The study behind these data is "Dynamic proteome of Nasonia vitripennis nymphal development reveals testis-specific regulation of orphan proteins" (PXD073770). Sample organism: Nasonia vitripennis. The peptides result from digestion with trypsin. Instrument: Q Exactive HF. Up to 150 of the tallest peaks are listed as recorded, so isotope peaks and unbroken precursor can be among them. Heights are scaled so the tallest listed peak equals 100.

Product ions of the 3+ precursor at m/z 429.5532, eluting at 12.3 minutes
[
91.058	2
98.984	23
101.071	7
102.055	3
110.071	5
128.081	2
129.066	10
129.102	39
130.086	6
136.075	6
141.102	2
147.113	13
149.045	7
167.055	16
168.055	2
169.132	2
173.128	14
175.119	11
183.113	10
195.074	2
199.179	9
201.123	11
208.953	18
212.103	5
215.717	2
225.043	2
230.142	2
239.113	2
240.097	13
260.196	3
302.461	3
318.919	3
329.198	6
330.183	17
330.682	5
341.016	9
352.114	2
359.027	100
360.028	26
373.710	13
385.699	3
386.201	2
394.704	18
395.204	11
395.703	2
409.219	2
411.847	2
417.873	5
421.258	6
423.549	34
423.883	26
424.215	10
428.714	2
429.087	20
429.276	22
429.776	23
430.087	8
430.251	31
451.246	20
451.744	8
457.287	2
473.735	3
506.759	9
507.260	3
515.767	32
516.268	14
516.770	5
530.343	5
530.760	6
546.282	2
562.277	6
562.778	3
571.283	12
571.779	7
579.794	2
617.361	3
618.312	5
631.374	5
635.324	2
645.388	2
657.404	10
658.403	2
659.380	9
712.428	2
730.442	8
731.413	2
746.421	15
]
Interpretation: QQELEAERQR
Estimated confidence: high, 99%
Modifications: none
Elemental formula: C51H87N19O20
Monoisotopic mass: 1285.6375 Da
Precursor error: +0.2 ppm
Share of listed intensity explained: 32%
Cleavages seen: 7 of 9
Species: Nasonia vitripennis
Neutral mass: 1285.638 Da
Residues whose order the peaks leave open: A6-E7, R8-Q9
Annotated peaks: 101.071 -> a(1) | 102.055 -> imm(E) | 175.119 -> y(1) | 230.142 -> y(3)²⁺ | 239.113 -> b(2)-H2O | 240.097 -> b(2)-NH3 | 330.183 -> y(5)²⁺ | 330.682 -> y(5)²⁺+i | 385.699 -> y(6)-H2O²⁺ | 386.201 -> y(6)-H2O²⁺+i | 394.704 -> y(6)²⁺ | 395.204 -> y(6)²⁺+i | 395.703 -> y(6)²⁺+2i | 423.549 -> p-H2O³⁺ | 423.883 -> p-H2O³⁺+i | 424.215 -> p-H2O³⁺+2i | 451.246 -> y(7)²⁺ | 451.744 -> y(7)²⁺+i | 506.759 -> y(8)-H2O²⁺ | 507.260 -> y(8)-H2O²⁺+i | 515.767 -> y(8)²⁺ | 516.268 -> y(8)²⁺+i | 516.770 -> y(8)²⁺+2i | 571.283 -> y(9)-NH3²⁺ | 571.779 -> y(9)-NH3²⁺+i | 579.794 -> y(9)²⁺